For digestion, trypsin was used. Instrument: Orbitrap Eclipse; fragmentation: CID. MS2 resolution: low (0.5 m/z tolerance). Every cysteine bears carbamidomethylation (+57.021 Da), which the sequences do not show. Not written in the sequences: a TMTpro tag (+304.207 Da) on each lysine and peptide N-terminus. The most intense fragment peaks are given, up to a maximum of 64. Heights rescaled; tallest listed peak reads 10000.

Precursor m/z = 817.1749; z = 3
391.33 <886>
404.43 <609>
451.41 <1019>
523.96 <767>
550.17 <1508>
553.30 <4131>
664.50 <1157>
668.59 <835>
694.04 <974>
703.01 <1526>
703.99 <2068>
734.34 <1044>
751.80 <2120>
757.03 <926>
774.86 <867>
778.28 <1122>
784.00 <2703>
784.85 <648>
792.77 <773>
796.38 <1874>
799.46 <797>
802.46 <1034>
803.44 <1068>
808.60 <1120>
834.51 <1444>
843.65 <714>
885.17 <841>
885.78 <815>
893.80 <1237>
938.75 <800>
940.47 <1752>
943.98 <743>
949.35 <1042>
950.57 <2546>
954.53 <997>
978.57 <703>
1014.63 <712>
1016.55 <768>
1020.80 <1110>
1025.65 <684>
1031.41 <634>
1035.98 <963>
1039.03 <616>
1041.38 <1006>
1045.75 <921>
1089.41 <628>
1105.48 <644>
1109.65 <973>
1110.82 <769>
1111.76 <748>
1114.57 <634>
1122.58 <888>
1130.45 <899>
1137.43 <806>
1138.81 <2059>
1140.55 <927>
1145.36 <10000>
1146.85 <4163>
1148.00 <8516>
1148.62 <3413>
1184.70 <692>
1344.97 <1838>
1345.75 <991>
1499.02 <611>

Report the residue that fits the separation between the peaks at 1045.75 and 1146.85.
The peaks are 101.10 apart, matching threonine (T) with residue mass 101.05.

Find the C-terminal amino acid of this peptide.
Lysine (K).

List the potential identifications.
RKPDVVTPNGLNVK 0.99

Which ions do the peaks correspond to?
451.41 -> y1; 553.30 -> b4^2; 664.50 -> y3; 694.04 -> b7-18^2; 703.01 -> b7^2; 751.80 -> b8^2; 808.60 -> b9^2; 834.51 -> y5; 893.80 -> b2 or b11^2; 950.57 -> b12^2; 1045.75 -> y7; 1146.85 -> y8; 1344.97 -> y10